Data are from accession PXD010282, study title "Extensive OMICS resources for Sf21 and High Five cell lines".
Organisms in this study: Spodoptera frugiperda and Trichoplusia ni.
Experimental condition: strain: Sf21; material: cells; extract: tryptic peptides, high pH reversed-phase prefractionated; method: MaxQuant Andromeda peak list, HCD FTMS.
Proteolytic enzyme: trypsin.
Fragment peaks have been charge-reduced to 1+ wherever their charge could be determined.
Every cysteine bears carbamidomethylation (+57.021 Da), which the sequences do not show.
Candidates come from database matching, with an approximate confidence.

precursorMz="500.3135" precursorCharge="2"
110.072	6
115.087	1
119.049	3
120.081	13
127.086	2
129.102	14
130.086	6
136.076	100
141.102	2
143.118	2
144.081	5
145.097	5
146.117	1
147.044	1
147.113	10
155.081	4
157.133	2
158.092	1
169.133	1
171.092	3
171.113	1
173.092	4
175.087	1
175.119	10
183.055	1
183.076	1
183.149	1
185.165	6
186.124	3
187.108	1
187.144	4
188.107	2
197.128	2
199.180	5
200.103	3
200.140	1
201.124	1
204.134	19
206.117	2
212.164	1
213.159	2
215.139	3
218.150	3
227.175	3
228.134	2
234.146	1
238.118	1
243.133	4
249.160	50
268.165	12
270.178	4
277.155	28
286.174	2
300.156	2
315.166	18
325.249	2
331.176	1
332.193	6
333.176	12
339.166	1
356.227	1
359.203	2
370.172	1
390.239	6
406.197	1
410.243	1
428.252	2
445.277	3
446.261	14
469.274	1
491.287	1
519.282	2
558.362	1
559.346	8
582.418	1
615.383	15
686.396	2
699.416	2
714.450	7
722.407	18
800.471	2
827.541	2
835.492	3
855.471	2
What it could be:
1. ATLVGLLNAK, probability 99%
Modifications: none | Precursor mass error: +0.0 ppm | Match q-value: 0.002 | Cleavage: one end was not made by the enzyme | Order taken from the database: A1-T2
Fragment assignments:
129.102,y(1)-H2O+
130.086,y(1)-NH3+
145.097,a(2)+
147.113,y(1)+
155.081,b(2)-H2O+
173.092,b(2)+
200.140,y(2)-H2O+
201.124,y(2)-NH3+
218.150,y(2)+
268.165,b(3)-H2O+
286.174,b(3)+
315.166,y(3)-NH3+
332.193,y(3)+
428.252,y(4)-NH3+
445.277,y(4)+
558.362,y(5)+
615.383,y(6)+
714.450,y(7)+
827.541,y(8)+